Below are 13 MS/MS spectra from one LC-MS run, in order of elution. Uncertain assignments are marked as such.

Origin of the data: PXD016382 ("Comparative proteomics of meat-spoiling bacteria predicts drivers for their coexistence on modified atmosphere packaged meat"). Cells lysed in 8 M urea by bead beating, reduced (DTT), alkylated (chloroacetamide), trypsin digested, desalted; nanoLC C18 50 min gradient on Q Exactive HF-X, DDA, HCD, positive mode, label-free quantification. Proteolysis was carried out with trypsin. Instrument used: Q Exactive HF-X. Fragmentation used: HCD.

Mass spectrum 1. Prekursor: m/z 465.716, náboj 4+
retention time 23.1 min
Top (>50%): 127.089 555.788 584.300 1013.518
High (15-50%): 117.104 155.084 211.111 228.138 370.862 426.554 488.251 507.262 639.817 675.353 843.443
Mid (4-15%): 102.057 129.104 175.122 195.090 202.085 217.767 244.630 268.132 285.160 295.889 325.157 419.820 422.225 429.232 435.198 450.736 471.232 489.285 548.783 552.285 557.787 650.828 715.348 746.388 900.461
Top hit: NDSNEWEQHKEQSTK (confidence 90%)
Theoretical neutral mass: 1858.8082 Da
Order not shown by the fragments: N1-N4, E7-Q8, H9-K15
What each peak is: 548.783 is y9-18(2+), 557.787 is y9(2+), 650.828 is y10(2+), 429.232 is y7(2+), 202.085 is a2, 715.348 is y11(2+)

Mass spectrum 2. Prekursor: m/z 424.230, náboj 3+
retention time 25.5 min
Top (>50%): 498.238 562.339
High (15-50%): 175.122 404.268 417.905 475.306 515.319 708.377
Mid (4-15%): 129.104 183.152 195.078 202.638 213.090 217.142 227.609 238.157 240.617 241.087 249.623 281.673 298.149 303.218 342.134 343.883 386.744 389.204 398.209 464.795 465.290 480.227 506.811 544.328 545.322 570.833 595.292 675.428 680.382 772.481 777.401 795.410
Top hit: MIEHLNTEKR (confidence 60%)
What each peak is: 175.122 is y1, 303.218 is y2

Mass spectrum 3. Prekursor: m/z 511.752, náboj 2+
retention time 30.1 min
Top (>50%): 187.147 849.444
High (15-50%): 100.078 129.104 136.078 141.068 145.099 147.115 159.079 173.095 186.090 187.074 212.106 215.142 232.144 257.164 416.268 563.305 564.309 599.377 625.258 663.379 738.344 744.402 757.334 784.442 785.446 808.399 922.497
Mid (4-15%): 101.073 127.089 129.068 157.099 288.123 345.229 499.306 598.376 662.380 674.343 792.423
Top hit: AGGVLDM[+15.9949]DTK (confidence 90%)
Theoretical neutral mass: 1021.4750 Da
Order not shown by the fragments: A1-G2, D6-T9
What each peak is: 738.344 is y6, 129.104 is y1-18, 625.258 is y5, 147.115 is y1, 757.334 is b8-18, 186.090 is b3, 674.343 is y6-64, 101.073 is a2, 129.068 is b2

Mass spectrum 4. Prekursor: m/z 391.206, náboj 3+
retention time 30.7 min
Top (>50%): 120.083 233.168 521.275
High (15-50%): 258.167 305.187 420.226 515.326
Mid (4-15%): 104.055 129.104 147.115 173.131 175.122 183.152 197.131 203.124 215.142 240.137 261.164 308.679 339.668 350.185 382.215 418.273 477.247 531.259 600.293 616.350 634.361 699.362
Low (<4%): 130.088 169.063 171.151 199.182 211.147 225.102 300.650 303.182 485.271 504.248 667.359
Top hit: EIMVVSNHSR (confidence 90%)
Theoretical neutral mass: 1170.5815 Da
Order not shown by the fragments: E1-V4, S6-S9
What each peak is: 600.293 is y5, 699.362 is y6, 104.055 is immonium M, 175.122 is y1, 215.142 is a2, 350.185 is y6(2+), 300.650 is y5(2+)

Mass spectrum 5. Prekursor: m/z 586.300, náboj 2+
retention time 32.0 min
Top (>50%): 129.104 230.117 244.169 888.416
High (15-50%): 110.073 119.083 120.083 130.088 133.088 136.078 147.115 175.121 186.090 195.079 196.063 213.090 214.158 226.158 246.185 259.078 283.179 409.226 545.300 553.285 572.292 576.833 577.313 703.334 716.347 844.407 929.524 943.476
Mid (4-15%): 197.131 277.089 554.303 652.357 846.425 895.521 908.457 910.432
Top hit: EM[+15.9949]FYNKVPK (confidence 90%)
Theoretical neutral mass: 1170.5743 Da
Order not shown by the fragments: E1-M2, F3-V7
What each peak is: 244.169 is y2, 147.115 is y1, 120.083 is immonium F, 136.078 is immonium Y, 259.078 is b2-18, 130.088 is y1-17, 277.089 is b2, 895.521 is y7

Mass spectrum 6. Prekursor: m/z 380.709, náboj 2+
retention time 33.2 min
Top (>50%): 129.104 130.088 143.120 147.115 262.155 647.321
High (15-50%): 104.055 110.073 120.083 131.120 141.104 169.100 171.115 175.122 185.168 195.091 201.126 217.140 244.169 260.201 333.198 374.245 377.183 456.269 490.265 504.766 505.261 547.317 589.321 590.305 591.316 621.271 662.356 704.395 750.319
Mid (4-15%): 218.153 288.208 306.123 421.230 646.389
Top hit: LGGAEWK (confidence 95%)
Theoretical neutral mass: 759.3915 Da
Order not shown by the fragments: G3-E5
What each peak is: 143.120 is a2, 147.115 is y1, 647.321 is y6, 129.104 is y1-18, 130.088 is y1-17, 333.198 is y2, 171.115 is b2, 590.305 is y5

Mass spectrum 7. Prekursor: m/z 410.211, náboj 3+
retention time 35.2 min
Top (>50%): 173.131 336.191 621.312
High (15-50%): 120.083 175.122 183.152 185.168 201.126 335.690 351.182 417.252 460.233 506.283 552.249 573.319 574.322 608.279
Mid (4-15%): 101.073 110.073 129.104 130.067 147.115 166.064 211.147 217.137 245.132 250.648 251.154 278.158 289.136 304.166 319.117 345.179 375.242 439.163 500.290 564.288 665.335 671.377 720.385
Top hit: IHDADLM[+15.9949]LER (confidence 90%)
Theoretical neutral mass: 1227.5918 Da
Order not shown by the fragments: I1-H2, D3-D5
What each peak is: 417.252 is y3, 175.122 is y1, 552.249 is b5, 251.154 is b2, 110.073 is immonium H, 665.335 is b6, 304.166 is y2, 500.290 is y4-64, 564.288 is y4

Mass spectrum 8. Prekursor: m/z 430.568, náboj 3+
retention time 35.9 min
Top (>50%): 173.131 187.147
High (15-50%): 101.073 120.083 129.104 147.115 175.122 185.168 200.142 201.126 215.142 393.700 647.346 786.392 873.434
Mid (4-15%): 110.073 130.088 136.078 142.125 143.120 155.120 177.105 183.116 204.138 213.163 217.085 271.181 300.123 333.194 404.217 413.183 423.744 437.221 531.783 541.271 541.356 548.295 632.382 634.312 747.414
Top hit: NITDVDSEIKR (confidence 90%)
Theoretical neutral mass: 1288.6623 Da
Order not shown by the fragments: N1-I2, T3-D4, S7-K10
What each peak is: 200.142 is a2, 175.122 is y1, 747.414 is y6, 531.783 is y9(2+), 632.382 is y5, 423.744 is y7(2+)

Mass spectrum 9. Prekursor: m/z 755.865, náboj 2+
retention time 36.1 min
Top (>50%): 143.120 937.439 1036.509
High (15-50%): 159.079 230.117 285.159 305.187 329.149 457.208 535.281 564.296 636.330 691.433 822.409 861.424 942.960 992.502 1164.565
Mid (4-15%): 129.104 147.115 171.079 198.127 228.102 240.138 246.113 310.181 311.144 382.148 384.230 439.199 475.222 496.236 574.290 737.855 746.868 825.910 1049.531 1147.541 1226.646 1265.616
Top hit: TGSTQVDWTTEGTK (confidence 99%)
Theoretical neutral mass: 1509.6947 Da
Order not shown by the fragments: T1-G2, T10-E11, G12-T13
What each peak is: 937.439 is y8, 1036.509 is y9, 822.409 is y7, 636.330 is y6, 159.079 is b2, 1164.565 is y10, 230.117 is internal-TQ, 329.149 is b4-18, 305.187 is y3, 457.208 is b5-18, 535.281 is y5, 246.113 is b3, 475.222 is b5, 147.115 is y1, 1147.541 is y10-17, 574.290 is b6, 129.104 is y1-18, 228.102 is b3-18, 1265.616 is y11, 746.868 is parent-18(2+)

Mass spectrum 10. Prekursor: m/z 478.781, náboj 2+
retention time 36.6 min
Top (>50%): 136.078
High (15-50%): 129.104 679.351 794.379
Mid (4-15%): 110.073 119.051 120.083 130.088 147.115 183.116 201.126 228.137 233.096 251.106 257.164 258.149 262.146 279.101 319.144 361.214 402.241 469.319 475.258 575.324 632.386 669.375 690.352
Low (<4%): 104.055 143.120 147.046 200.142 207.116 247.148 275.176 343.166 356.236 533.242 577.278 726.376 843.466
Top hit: INDLVPSAK (confidence 90%)
Theoretical neutral mass: 955.5338 Da
Order not shown by the fragments: L4-V5, P6-A8
What each peak is: 129.104 is y1-18, 402.241 is y4, 147.115 is y1, 130.088 is y1-17, 201.126 is y2-17, 228.137 is b2, 200.142 is a2, 343.166 is b3, 843.466 is y8
Likely co-fragmented peptide: YDGFNVDK (2+, m/z 479.23): 262.146 is y2, 279.101 is b2, 361.214 is y3, 475.258 is y4, 679.351 is y6, 794.379 is y7

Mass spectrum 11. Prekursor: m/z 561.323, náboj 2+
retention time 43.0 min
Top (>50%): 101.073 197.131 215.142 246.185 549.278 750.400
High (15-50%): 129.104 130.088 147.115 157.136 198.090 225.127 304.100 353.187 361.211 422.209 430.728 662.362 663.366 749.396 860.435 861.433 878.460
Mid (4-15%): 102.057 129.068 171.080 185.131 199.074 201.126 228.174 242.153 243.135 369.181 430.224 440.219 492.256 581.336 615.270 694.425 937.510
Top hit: LADQLGYTIK (confidence 90%)
Theoretical neutral mass: 1120.6128 Da
Order not shown by the fragments: L1-A2, D3-Q4, G6-I9
What each peak is: 101.073 is immonium Q, 147.115 is y1, 129.104 is y1-18, 157.136 is a2, 130.088 is y1-17, 937.510 is y8, 185.131 is b2, 581.336 is y5, 694.425 is y6
Likely co-fragmented peptide: ELQSLGMDVK (2+, m/z 560.30): 243.135 is b2, 246.185 is y2, 361.211 is y3, 492.256 is y4, 549.278 is y5, 662.362 is y6, 749.396 is y7

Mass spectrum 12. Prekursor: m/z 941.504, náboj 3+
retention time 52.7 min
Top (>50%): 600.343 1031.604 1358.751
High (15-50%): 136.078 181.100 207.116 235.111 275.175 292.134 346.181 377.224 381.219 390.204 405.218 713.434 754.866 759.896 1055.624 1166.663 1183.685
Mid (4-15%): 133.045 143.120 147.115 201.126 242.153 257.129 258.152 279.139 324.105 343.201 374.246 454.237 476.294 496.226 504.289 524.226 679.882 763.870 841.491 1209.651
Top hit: AYGIVSGYNKEENTIQLTQLPIDQK (confidence 99%)
Theoretical neutral mass: 2821.4498 Da
Order not shown by the fragments: A1-Y2, S6-T14, L17-T18, P21-I22
What each peak is: 600.343 is y5, 292.134 is b3, 136.078 is immonium Y, 377.224 is a4, 713.434 is y6, 1183.685 is y10, 405.218 is b4, 207.116 is a2, 1055.624 is y9, 275.175 is y2, 390.204 is y3, 1166.663 is y10-17, 235.111 is b2, 754.866 is b14-18(2+), 763.870 is b14(2+), 504.289 is b5, 147.115 is y1, 841.491 is y7, 242.153 is internal-IQ, 343.201 is internal-TIQ, 258.152 is y2-17, 454.237 is internal-PIDQ, 476.294 is a5, 1209.651 is y21(2+)

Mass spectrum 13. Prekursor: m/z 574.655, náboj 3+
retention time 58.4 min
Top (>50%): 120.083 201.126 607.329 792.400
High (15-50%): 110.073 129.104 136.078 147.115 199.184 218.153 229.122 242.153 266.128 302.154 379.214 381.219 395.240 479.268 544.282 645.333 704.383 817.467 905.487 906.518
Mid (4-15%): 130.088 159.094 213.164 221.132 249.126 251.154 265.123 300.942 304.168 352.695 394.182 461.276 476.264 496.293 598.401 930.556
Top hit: DLIHQPLIFTYYAK (confidence 99%)
Theoretical neutral mass: 1720.9188 Da
Order not shown by the fragments: D1-L2, I3-H4
What each peak is: 607.329 is b5, 792.400 is y6, 120.083 is immonium F, 201.126 is a2, 645.333 is y5, 817.467 is b7, 905.487 is y7, 381.219 is y3, 544.282 is y4, 704.383 is b6, 147.115 is y1, 218.153 is y2, 136.078 is immonium Y, 129.104 is y1-18, 110.073 is immonium H, 266.128 is internal-HQ, 379.214 is internal-IHQ, 479.268 is b4, 229.122 is b2, 251.154 is internal-IH, 930.556 is b8, 352.695 is b6(2+), 265.123 is internal-TY, 221.132 is internal-FT-28, 130.088 is y1-17, 304.168 is b5(2+), 249.126 is internal-FT